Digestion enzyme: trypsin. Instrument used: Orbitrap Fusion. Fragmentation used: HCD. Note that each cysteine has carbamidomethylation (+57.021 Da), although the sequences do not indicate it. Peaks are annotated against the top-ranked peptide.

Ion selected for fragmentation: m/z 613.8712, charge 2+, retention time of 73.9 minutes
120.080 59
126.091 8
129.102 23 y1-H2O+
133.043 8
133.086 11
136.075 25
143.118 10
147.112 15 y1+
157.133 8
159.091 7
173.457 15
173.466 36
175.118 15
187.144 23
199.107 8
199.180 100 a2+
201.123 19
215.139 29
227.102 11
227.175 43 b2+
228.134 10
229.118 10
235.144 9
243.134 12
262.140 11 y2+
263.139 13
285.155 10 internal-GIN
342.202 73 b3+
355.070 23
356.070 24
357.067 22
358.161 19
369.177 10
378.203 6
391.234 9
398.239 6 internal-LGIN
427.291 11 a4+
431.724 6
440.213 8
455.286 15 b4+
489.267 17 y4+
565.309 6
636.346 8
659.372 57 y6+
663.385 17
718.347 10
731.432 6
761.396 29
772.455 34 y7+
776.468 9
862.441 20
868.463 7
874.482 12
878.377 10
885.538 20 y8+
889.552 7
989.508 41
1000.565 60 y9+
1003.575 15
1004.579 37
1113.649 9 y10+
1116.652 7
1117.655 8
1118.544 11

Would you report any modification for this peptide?
The answer is no.

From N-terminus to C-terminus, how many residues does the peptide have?
Number of residues: 11.

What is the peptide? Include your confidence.
ILDLLGINLDK (prob. 0.99)

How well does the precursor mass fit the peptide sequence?
The calculated m/z comes out at 613.8714, for an error of -0.3 ppm.